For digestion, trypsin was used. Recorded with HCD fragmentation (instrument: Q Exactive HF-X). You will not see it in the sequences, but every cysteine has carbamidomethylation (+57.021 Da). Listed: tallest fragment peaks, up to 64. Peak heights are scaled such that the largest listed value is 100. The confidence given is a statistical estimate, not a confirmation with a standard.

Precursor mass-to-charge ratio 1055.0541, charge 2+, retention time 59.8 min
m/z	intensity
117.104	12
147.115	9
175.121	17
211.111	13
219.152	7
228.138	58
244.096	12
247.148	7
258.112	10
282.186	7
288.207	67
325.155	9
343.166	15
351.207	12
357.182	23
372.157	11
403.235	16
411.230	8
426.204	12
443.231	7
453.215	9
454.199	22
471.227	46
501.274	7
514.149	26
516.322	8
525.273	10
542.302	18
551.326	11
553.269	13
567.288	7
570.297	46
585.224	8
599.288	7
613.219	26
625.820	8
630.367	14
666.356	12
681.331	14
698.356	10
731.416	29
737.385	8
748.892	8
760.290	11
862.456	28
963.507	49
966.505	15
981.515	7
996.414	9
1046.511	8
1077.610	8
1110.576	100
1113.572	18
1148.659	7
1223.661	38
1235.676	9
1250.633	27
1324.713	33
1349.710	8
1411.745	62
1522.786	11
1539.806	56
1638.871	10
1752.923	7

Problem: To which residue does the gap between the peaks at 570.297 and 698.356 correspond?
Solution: The observed gap, 128.059, agrees with the residue mass of glutamine (Q), 128.059.

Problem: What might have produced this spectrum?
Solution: VQENVQSTIFTMTNLDIR (99%)

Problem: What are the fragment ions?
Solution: 1110.576: y9 | 288.207: y2 | 1411.745: y12 | 228.138: b2 | 1539.806: y13 | 963.507: y8 | 471.227: b4 | 570.297: b5 | 1223.661: y10 | 1324.713: y11 | 731.416: y6 | 862.456: y7 | 357.182: b3 | 454.199: b4-NH3 | 542.302: a5 | 175.121: y1 | 403.235: y3 | 343.166: internal-ENV | 630.367: y5 | 681.331: b6-NH3 | 553.269: b5-NH3 | 211.111: b2-NH3 | 244.096: internal-EN | 1522.786: y13-NH3 | 372.157: internal-QEN | 1638.871: y14 | 258.112: internal-QE | 698.356: b6 | 453.215: b4-H2O | 325.155: internal-ENV-H2O | 516.322: y4 | 1752.923: y15 | 981.515: b9-H2O | 443.231: a4

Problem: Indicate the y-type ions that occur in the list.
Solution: y1, y2, y3, y4, y5, y6, y7, y8, y9, y10, y11, y12, y13, y14 and y15.

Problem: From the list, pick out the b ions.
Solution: b2, b3, b4, b5 and b6.